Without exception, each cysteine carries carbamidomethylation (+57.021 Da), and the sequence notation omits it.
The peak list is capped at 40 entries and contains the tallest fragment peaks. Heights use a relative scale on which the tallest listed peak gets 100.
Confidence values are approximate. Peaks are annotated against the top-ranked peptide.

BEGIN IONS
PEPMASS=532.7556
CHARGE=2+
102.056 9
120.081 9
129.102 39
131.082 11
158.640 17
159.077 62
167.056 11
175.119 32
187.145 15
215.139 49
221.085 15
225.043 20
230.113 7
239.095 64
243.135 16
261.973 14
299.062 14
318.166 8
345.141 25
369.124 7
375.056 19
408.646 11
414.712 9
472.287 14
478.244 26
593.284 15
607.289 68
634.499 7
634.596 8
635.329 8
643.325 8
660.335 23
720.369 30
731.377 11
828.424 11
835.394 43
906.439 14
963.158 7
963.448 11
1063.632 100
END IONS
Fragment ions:
y5: 607.289
b2: 159.077
y7: 835.394
y1: 175.119
y6: 720.369
y4: 478.244
b4: 345.141
y8: 906.439
y9: 963.448
a2: 131.082
immonium E: 102.056
b3: 230.113
Interpretation: TGADIEAMTR (0.99)
PTMs: none | Formula: C42H73N13O17S | Calculated mass: 1063.4968 Da | Intensity explained: 38% | Measured neutral mass: 1063.497 Da | Peptide ends: one end was not made by the enzyme | Order not fixed by the main ion series: A7-T9

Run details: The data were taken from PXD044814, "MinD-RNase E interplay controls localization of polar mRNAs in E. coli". Source organism: Escherichia coli. Conditions of this sample: strain: chi1488 (minicell-producing); material: minicells (cell poles); extract: anti-GFP pull-down of MS2-GFP-bound RNA, on-bead tryptic digest. Protein digestion was performed with trypsin. Mass spectrometer used: Q Exactive Plus. Fragment peaks have been charge-reduced to 1+ wherever their charge could be determined.